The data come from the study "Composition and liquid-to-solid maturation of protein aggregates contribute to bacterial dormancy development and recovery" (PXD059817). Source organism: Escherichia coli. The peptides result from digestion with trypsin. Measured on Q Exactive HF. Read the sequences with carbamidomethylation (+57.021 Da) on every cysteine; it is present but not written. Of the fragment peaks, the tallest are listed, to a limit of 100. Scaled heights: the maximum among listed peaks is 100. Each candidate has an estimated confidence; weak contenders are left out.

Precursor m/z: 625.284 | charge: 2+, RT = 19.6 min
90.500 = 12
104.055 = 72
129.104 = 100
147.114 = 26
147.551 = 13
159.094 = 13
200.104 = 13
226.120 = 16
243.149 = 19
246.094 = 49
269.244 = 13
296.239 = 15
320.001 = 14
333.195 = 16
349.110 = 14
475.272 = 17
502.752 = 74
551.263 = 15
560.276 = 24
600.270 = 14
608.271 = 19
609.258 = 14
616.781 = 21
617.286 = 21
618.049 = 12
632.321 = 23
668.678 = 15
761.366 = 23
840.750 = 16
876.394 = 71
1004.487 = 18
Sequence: MNKDEAGGNWK
Confidence: confident
Other contenders: n/a
Modified residues: none
Chemical formula: C52H80N16O18S
Bonds covered: 6 of 10
Source protein: UPF0337 protein YjbJ (yjbJ, P68207)
Observed mass: 1248.553 Da
Identified fragments: 147.114 [y1], 333.195 [y2], 632.321 [y6], 761.366 [y7], 876.394 [y8], 1004.487 [y9], 502.752 [y9^2], 246.094 [b2], 129.104 [y1-H2O], 551.263 [y10-NH3^2], 616.781 [prec-NH3^2], 243.149 [int(NK)], 104.055 [immonium M], 159.094 [immonium W], 617.286 [prec-NH3^2 M+1]